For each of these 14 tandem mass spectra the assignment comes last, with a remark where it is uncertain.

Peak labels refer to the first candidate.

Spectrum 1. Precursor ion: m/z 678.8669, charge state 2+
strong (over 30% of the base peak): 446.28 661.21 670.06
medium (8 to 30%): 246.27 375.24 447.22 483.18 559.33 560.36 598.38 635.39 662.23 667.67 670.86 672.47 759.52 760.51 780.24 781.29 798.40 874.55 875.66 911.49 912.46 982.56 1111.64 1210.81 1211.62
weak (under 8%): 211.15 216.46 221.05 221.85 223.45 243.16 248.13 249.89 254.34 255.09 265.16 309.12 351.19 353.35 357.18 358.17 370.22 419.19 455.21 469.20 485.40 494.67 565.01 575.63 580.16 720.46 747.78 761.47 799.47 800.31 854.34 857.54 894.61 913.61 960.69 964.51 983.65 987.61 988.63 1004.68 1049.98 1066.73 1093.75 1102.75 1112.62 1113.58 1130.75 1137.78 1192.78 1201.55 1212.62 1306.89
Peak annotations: 357.18 y3-H2O; 370.22 b3; 375.24 y3; 455.21 a4; 483.18 b4; 598.38 y5-H2O; 670.06 prec-H2O++; 854.34 b7; 857.54 y7-NH3; 874.55 y7; 875.66 y7 iso1; 964.51 b8-H2O; 982.56 b8; 983.65 b8 iso1; 1192.78 b10-H2O; 1210.81 b10; 1211.62 b10 iso1
Assignment: (fo)-EVLLEEIQDLK 75%

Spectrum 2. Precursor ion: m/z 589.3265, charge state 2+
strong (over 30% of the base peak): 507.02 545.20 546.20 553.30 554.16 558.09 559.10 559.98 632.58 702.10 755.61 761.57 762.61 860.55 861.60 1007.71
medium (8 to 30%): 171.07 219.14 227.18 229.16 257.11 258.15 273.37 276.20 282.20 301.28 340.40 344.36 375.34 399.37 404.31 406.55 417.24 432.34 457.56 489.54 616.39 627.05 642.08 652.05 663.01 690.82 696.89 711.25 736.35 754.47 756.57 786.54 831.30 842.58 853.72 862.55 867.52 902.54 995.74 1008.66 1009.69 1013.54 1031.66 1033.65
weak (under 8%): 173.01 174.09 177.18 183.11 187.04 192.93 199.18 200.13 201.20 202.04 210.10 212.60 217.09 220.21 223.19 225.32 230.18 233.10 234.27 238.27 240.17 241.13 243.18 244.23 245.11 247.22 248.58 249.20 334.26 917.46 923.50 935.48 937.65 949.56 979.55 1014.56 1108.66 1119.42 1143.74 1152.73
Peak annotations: 171.07 b1; 258.15 y2-H2O; 273.37 y5++; 276.20 y2; 301.28 b2-NH3; 375.34 y3; 399.37 b3-H2O; 417.24 b3; 432.34 y4; 545.20 y5; 616.39 b5-NH3; 632.58 y6; 761.57 y7; 762.61 y7 iso1; 786.54 b7-NH3; 842.58 y8-H2O; 860.55 y8; 861.60 y8 iso1; 902.54 b8; 1007.71 y9; 1008.66 y9 iso1; 1013.54 b9-H2O; 1031.66 b9
Assignment: (ac)-KFVESLGVEK 90%
Mods: acetylation on the N-terminus
Chemical formula: C54H88N12O17
Mass error: -0.5 ppm

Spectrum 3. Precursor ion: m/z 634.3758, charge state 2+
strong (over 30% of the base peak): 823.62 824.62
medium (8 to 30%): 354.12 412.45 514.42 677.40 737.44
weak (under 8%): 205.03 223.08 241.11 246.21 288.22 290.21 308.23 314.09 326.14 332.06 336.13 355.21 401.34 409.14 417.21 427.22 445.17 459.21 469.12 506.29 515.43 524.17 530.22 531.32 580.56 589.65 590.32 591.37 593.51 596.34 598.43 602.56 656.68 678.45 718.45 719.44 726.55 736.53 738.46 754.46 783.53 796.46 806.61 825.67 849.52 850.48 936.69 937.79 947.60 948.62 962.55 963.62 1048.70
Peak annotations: 288.22 y2; 314.09 b2-H2O; 332.06 b2; 401.34 y3; 412.45 y7++; 427.22 b3-H2O; 445.17 b3; 514.42 y4; 515.43 y4 iso1; 726.55 y6; 736.53 b6-H2O; 754.46 b6; 823.62 y7; 824.62 y7 iso1; 936.69 y8; 937.79 y8 iso1
Assignment: (ac)-EC(cam)LPLVLIIR 70%

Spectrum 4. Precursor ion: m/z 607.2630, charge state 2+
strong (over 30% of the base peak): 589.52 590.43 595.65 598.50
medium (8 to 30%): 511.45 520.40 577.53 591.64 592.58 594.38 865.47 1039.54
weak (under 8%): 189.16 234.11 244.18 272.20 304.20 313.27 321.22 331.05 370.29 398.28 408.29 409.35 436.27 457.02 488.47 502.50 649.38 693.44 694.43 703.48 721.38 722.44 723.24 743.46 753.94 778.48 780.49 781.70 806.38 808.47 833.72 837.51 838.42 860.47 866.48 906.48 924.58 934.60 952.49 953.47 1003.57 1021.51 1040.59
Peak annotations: 244.18 b3-H2O; 436.27 y4; 511.45 y11-H2O++; 520.40 y11++; 598.50 prec-H2O++; 649.38 b8; 703.48 y7-H2O; 721.38 y7; 722.44 y7 iso1; 778.48 b9; 808.47 y8; 865.47 y9; 866.48 y9 iso1; 1021.51 y11-H2O; 1039.54 y11; 1040.59 y11 iso1
Assignment: SSSSGSVGES(fo)SSK 40%; alternatively SSSSGS(fo)VGESSSK 30%; alternatively SSSS(fo)GSVGESSSK 5%

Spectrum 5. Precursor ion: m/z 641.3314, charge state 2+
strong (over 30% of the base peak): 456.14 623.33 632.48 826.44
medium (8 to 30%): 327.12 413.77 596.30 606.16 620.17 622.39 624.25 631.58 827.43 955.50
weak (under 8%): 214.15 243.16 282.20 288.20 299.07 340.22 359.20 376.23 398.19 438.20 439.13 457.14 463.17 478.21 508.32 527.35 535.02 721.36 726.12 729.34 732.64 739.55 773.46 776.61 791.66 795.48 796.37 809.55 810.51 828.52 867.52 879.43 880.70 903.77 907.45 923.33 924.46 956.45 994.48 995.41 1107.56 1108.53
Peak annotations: 214.15 b2; 288.20 y2; 299.07 a3; 327.12 b3; 359.20 y3; 413.77 y7++; 438.20 b4-H2O; 439.13 b4-NH3; 456.14 b4; 457.14 b4 iso1; 478.21 y8++; 535.02 y9++; 632.48 prec-H2O++; 795.48 b7; 809.55 y7-NH3; 826.44 y7; 827.43 y7 iso1; 923.33 b8; 924.46 b8 iso1; 955.50 y8; 956.45 y8 iso1; 994.48 b9; 995.41 b9 iso1; 1107.56 b10; 1108.53 b10 iso1
Assignment: (fo)-ANLEPQNQALR 75%

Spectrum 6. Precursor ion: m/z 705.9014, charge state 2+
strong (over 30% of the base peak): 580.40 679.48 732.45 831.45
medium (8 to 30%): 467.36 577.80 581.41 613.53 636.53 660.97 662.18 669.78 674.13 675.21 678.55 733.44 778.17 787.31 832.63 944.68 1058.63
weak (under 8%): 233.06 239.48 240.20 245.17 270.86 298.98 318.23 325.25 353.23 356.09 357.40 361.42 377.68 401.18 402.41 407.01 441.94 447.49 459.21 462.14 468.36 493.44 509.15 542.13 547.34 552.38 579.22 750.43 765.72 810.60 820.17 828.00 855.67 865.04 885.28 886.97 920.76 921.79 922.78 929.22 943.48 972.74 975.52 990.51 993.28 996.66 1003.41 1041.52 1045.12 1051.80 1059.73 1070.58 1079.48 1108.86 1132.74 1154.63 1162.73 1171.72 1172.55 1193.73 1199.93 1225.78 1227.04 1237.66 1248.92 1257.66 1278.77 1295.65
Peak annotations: 240.20 b3; 325.25 a4; 353.23 b4; 467.36 b5; 468.36 b5 iso1; 552.38 a6; 580.40 b6; 581.41 b6 iso1; 679.48 b7; 732.45 y8; 733.44 y8 iso1; 831.45 y9; 832.63 y9 iso1; 944.68 y10; 1041.52 y11-NH3; 1058.63 y11; 1059.73 y11 iso1; 1154.63 y12-NH3; 1171.72 y12; 1172.55 y12 iso1; 1193.73 b13; 1225.78 y13-NH3
Assignment: (+26)-AAALNIVPTSTGAAK 90%
Mods: an acetaldehyde adduct on the N-terminus
Mass error: +0.3 ppm

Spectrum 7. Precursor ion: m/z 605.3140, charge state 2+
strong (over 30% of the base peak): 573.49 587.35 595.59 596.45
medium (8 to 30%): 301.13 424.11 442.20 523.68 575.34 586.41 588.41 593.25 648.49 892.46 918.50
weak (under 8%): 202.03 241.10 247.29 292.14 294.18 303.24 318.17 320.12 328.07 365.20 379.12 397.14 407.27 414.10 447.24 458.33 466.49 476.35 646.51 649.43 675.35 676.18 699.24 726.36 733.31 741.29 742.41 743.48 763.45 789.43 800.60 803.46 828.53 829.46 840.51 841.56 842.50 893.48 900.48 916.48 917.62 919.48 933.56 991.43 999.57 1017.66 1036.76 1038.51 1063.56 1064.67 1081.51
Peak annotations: 294.18 y2; 301.13 b2-NH3; 318.17 b2; 407.27 y3; 447.24 b3; 596.45 prec-H2O++; 648.49 y5; 649.43 y5 iso1; 675.35 b5; 763.45 y6; 803.46 b6; 892.46 y7; 893.48 y7 iso1; 916.48 b7; 917.62 b7 iso1; 1063.56 b8; 1064.67 b8 iso1
Assignment: (+26)-YKEDIQLM(ox)K 80%

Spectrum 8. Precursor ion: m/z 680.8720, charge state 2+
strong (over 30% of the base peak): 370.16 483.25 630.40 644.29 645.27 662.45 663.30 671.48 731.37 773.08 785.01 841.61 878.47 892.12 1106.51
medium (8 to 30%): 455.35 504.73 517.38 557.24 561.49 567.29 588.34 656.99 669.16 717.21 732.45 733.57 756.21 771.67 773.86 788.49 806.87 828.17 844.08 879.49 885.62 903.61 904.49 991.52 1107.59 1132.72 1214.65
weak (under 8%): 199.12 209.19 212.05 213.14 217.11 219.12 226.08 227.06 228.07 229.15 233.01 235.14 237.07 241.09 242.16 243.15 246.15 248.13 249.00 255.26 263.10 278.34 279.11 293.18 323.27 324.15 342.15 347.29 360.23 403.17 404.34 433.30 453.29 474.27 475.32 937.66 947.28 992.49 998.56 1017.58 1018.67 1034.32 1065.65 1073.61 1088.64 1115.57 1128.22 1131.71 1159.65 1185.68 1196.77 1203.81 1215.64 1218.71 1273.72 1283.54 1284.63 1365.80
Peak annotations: 227.06 a2; 237.07 b2-H2O; 246.15 y2; 255.26 b2; 342.15 a3; 370.16 b3; 455.35 a4; 483.25 b4; 557.24 y5; 630.40 b5; 644.29 y6; 671.48 prec-H2O++; 717.21 b6; 731.37 y7; 732.45 y7 iso1; 878.47 y8; 879.49 y8 iso1; 991.52 y9; 992.49 y9 iso1; 998.56 b9-H2O; 1088.64 y10-H2O; 1106.51 y10; 1107.59 y10 iso1; 1115.57 b10; 1214.65 b11; 1215.64 b11 iso1
Assignment: (ac)-VIDLFSSPDVVK 90%
Mods: acetylation on the N-terminus
Chemical formula: C63H101N13O20
Mass error: +0.6 ppm

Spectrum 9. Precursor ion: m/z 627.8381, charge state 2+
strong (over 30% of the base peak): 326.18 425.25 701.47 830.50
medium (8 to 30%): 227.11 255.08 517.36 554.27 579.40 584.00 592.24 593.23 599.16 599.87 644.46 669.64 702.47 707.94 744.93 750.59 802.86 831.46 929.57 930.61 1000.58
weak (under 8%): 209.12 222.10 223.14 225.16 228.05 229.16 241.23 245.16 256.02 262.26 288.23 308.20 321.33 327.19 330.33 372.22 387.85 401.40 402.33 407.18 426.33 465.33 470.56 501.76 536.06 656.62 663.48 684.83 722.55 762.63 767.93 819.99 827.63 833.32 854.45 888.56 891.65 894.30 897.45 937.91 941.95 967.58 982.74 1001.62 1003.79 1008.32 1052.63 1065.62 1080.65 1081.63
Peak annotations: 227.11 a2; 255.08 b2; 288.23 y2; 308.20 b3-H2O; 326.18 b3; 401.40 y3; 407.18 b4-H2O; 425.25 b4; 426.33 b4 iso1; 465.33 y8++; 554.27 b5; 644.46 y5; 701.47 y6; 702.47 y6 iso1; 830.50 y7; 831.46 y7 iso1; 854.45 b8; 929.57 y8; 930.61 y8 iso1; 967.58 b9; 1000.58 y9; 1001.62 y9 iso1; 1052.63 a10; 1080.65 b10; 1081.63 b10 iso1
Assignment: (+26)-DLAVEGNEIIR 80%

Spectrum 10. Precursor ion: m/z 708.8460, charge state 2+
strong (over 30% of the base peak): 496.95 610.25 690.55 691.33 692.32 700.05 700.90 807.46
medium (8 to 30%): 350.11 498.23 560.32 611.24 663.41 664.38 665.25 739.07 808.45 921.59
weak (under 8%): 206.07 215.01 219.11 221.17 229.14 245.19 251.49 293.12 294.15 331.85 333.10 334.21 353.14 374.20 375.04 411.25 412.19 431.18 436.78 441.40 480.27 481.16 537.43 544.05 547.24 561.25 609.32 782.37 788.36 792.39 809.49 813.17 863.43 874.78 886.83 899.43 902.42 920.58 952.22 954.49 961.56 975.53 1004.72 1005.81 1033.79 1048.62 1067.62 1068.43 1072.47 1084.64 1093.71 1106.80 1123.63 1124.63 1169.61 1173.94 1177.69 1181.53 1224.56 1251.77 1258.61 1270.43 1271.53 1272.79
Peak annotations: 293.12 b2; 350.11 b3; 480.27 y3; 609.32 y4; 610.25 b5; 700.05 prec-H2O++; 807.46 y6; 808.45 b7; 809.49 b7 iso1; 902.42 y7-H2O; 920.58 y7; 1067.62 y8; 1084.64 b9; 1124.63 y9
Assignment: (fo)-TYGFLTPEFWK 90%
Mods: formylation on the N-terminus
Chemical formula: C71H93N13O18
Mass error: +0.9 ppm

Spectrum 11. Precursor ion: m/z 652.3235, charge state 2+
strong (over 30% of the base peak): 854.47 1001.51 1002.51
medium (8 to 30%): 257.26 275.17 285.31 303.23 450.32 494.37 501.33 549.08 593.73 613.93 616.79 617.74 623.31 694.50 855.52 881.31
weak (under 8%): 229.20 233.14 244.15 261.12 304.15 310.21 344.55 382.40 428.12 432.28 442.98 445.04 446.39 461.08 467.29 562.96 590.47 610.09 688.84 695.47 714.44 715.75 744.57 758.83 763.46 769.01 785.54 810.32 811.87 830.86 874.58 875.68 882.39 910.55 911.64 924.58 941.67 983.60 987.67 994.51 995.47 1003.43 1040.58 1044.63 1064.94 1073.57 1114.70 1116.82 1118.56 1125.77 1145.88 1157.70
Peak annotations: 275.17 a2; 285.31 b2-H2O; 303.23 b2; 310.21 y2; 432.28 b3-H2O; 450.32 b3; 494.37 y4; 501.33 y8++; 623.31 y5; 694.50 y6; 695.47 y6 iso1; 810.32 b6; 854.47 y7; 855.52 y7 iso1; 881.31 b7; 882.39 b7 iso1; 983.60 y8-H2O; 994.51 b8; 995.47 b8 iso1; 1001.51 y8; 1002.51 y8 iso1
Assignment: (ac)-FLFC(cam)AEAIYK 85%
Mods: acetylation on the N-terminus and carbamidomethylation on C4
Chemical formula: C63H90N12O16S
Mass error: +0.5 ppm
Protein: Ribulose bisphosphate carboxylase large chain (rbcL, O03042)
Protein's organism: Arabidopsis thaliana

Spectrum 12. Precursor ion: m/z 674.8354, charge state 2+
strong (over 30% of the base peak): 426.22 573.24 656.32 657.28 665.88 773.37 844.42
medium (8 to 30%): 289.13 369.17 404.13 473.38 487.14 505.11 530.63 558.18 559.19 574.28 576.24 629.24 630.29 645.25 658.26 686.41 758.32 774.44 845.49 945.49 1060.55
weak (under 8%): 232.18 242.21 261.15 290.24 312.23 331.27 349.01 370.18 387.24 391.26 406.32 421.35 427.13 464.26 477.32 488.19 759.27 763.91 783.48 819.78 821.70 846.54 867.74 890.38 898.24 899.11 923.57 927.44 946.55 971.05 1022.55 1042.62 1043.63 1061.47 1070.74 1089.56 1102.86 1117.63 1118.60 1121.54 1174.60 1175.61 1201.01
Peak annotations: 232.18 y2; 261.15 a2; 289.13 b2; 369.17 y3; 370.18 y3 iso1; 404.13 b3; 426.22 y4; 427.13 y4 iso1; 464.26 y9-H2O++; 473.38 y9++; 477.32 a4; 487.14 b4-H2O; 505.11 b4; 530.63 y10++; 558.18 b5-H2O; 559.19 b5-H2O iso1; 573.24 y5; 574.28 y5 iso1; 576.24 b5; 645.25 b6-H2O; 665.88 prec-H2O++; 686.41 y6; 758.32 b7-H2O; 759.27 b7-H2O iso1; 773.37 y7; 774.44 y7 iso1; 844.42 y8; 845.49 y8 iso1; 923.57 b8; 927.44 y9-H2O; 945.49 y9; 946.55 y9 iso1; 1060.55 y10; 1061.47 y10 iso1; 1089.56 a10; 1117.63 b10; 1174.60 b11; 1175.61 b11 iso1
Assignment: (fo)-FIDTASIFGHGR 85%
Mods: formylation on the N-terminus
Chemical formula: C61H89N17O18
Mass error: -0.7 ppm

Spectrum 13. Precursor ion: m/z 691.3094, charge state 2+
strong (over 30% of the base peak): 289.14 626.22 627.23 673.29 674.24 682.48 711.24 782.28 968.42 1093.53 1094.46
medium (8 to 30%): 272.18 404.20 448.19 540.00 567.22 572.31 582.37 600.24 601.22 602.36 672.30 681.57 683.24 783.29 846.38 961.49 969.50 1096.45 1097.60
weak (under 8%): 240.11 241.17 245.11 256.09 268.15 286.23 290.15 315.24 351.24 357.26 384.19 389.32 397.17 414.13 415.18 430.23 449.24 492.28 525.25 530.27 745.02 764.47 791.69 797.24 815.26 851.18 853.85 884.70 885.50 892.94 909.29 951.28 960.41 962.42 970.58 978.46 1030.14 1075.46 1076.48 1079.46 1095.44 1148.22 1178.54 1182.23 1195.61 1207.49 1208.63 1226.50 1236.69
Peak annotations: 268.15 b2-H2O; 272.18 y2-NH3; 286.23 b2; 289.14 y2; 397.17 b3-NH3; 404.20 y3; 414.13 b3; 567.22 y4; 572.31 a4; 582.37 b4-H2O; 600.24 b4; 682.48 prec-H2O++; 711.24 y6; 782.28 y7; 783.29 y7 iso1; 797.24 b7-H2O; 815.26 b7; 951.28 y8-NH3; 960.41 b8-H2O; 968.42 y8; 969.50 y8 iso1; 978.46 b8; 1075.46 b9-H2O; 1079.46 y9-NH3; 1093.53 b9; 1094.46 b9 iso1; 1096.45 y9; 1097.60 y9 iso1
Assignment: (fo)-KEQWAGSYDNR 60%

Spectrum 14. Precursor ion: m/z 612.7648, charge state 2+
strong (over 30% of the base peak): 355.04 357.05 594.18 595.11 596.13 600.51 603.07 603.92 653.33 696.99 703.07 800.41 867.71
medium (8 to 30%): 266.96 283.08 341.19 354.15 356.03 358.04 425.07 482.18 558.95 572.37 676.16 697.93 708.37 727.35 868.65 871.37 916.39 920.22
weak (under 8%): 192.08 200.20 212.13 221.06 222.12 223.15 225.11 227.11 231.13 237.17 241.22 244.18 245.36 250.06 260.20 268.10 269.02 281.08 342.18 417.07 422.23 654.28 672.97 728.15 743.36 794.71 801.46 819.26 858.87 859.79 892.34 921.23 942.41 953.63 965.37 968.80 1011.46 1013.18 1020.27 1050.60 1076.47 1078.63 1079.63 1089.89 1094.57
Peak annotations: 283.08 b3; 354.15 b4; 425.07 b5; 482.18 y3; 572.37 b6; 603.92 prec-H2O++; 653.33 y5; 654.28 y5 iso1; 743.36 b8; 800.41 y6; 801.46 y6 iso1; 871.37 y7; 942.41 y8; 1050.60 b10
Assignment: (+26)-AGQAAFGNM(ox)C(cam)R 80%

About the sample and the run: The sample analysed here came from Arabidopsis thaliana. Protein digestion was performed with trypsin. Instrument | LTQ Orbitrap Velos. The fragment scans are low resolution (about ±0.5 m/z).